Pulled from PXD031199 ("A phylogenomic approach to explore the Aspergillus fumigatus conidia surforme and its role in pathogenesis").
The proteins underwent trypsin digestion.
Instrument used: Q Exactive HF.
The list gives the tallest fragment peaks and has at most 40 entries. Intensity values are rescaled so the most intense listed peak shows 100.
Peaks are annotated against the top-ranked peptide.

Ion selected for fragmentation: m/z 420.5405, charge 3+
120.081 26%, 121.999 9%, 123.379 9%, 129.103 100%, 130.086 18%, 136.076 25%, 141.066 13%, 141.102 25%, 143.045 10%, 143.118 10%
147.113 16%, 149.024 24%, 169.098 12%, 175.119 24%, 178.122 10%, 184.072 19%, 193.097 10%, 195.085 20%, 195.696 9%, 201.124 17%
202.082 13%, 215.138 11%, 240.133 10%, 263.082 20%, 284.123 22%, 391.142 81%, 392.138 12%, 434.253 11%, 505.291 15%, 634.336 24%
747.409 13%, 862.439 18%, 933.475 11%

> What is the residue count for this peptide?
A total of 11 residues.

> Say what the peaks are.
y1 at 175.119, a2 at 202.082, y3 at 434.253, y4 at 505.291, y5 at 634.336, y6 at 747.409, y7 at 862.439, y8 at 933.475

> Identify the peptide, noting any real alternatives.
NDPADIEAMKR
Chance of being right: 99%
Alternative assignments: none close

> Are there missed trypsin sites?
1 missed: after K10.

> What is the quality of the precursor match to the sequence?
By calculation the m/z is 420.5398, which means an error of +1.7 ppm.